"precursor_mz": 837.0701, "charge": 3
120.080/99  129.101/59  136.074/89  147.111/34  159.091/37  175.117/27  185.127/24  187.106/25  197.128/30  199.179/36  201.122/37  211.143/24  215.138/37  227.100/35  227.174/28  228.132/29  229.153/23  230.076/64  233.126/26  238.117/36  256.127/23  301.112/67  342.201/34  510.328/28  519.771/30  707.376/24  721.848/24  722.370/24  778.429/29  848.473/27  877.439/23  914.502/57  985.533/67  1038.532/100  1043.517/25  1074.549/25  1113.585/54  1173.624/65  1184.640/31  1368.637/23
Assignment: NDALSDSPELVNSEPYAGGWIFK (confidence 90%)
Calculated mass: 2508.1809 Da | Mass error: +3.0 ppm | Bonds covered: 6 of 22 | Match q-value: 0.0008 | Measured neutral mass: 2508.188 Da | Order not shown by the fragments: N1-D2, L4-V11, N12-E14, P15-A17, G18-F22
Ions assigned: 120.080 [Imm-F], 129.101 [y1-H2O], 136.074 [Imm-Y], 147.111 [y1], 159.091 [Imm-W], 230.076 [b2], 301.112 [b3], 342.201 [internal ELV], 519.771 [y9^2+], 707.376 [y6], 1038.532 [y9], 1368.637 [y12]

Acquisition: Recorded for this sample: organism: human gut metagenome; material: feces (ex vivo cultured gut microbiota). The proteins were cleaved with trypsin. Fragment spectra were generated by HCD and measured on Orbitrap Exploris 480.